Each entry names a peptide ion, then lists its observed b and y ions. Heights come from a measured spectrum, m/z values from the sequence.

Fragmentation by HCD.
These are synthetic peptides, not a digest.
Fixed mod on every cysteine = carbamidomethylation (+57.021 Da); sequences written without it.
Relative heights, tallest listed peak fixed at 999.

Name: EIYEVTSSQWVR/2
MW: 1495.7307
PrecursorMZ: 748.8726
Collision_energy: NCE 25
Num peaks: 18
175.119 80 y1
243.134 206 b2
274.187 51 y2
406.197 89 b3
460.267 81 y3
481.756 16 y8^2
535.240 201 b4
588.325 78 y4
627.809 125 y10^2
634.308 101 b5
675.357 175 y5
735.356 37 b6
762.389 359 y6
863.437 999 y7
962.505 481 y8
1091.548 288 y9
1223.558 15 b10
1254.611 317 y10

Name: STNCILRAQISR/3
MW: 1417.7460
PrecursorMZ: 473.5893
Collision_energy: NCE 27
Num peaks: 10
175.119 67 y1
189.087 109 b2
262.151 33 y2
365.720 93 y6^2
422.262 229 y7^2
478.804 192 y8^2
558.819 341 y9^2
574.331 36 y5
615.840 999 y10^2
666.364 109 y11^2

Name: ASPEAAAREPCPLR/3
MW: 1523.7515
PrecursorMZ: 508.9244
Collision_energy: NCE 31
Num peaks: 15
159.076 76 b2
175.119 99 y1
321.673 11 y5^2
385.256 32 y3
464.245 12 y7^2
499.764 97 y8^2
535.282 243 y9^2
545.286 8 y4
570.801 999 y10^2
635.322 862 y11^2
642.339 102 y5
675.827 26 b13^2
683.848 566 y12^2
727.364 9 y13^2
771.382 13 y6

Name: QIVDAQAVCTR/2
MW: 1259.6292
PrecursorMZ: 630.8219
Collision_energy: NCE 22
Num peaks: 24
175.119 80 y1
242.150 647 b2
276.167 118 y2
341.218 204 b3
367.684 50 y6^2
403.203 36 y7^2
436.197 723 y3
456.245 86 b4
460.716 87 y8^2
510.251 581 y9^2
527.282 130 b5
535.266 479 y4
566.793 18 y10^2
606.303 876 y5
655.341 71 b6
726.378 75 b7
734.361 607 y6
805.398 360 y7
825.446 60 b8
920.425 727 y8
985.477 12 b9
1019.494 999 y9
1086.525 13 b10
1132.578 25 y10

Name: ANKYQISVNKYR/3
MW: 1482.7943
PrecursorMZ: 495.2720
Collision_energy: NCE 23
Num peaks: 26
175.119 34 y1
186.087 177 b2
233.642 17 y3^2
290.664 92 y4^2
303.156 54 b5^2
314.182 44 b3
338.182 96 y2
340.198 90 y5^2
359.698 43 b6^2
383.714 183 y6^2
403.214 78 b7^2
440.256 88 y7^2
452.748 18 b8^2
466.277 90 y3
504.285 133 y8^2
573.817 16 b10^2
580.320 403 y4
585.817 999 y9^2
605.304 180 b5
649.864 783 y10^2
679.389 180 y5
706.886 116 y11^2
718.388 60 b6
766.421 246 y6
805.420 56 b7
879.505 57 y7

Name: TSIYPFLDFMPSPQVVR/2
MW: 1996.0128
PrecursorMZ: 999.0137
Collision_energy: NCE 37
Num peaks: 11
175.119 350 y1
189.087 215 b2
302.171 129 b3
598.367 173 y5
685.399 82 y6
782.452 999 y7
913.492 282 y8
1060.561 877 y9
1175.588 444 y10
1288.672 296 y11
1532.793 592 y13

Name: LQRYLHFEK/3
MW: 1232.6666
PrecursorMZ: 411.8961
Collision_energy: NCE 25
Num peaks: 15
147.113 276 y1
276.155 90 y2
280.645 247 y4^2
281.161 31 b4^2
406.232 758 b6^2
418.719 33 y6^2
423.224 538 y3
479.767 213 b7^2
496.769 304 y7^2
544.288 491 b8^2
560.283 321 y4
560.799 999 y8^2
561.314 697 b4
674.398 248 b5
811.457 100 b6

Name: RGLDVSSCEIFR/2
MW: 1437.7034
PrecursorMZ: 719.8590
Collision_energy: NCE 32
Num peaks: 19
175.119 607 y1
322.187 85 y2
327.214 27 b3
435.271 229 y3
442.241 999 b4
502.727 36 b9^2
541.309 37 b5
628.341 35 b6
715.373 82 b7
811.377 97 y6
875.404 68 b8
898.409 142 y7
997.477 909 y8
1004.447 498 b9
1112.504 47 y9
1117.531 190 b10
1225.588 42 y10
1264.599 124 b11
1282.610 242 y11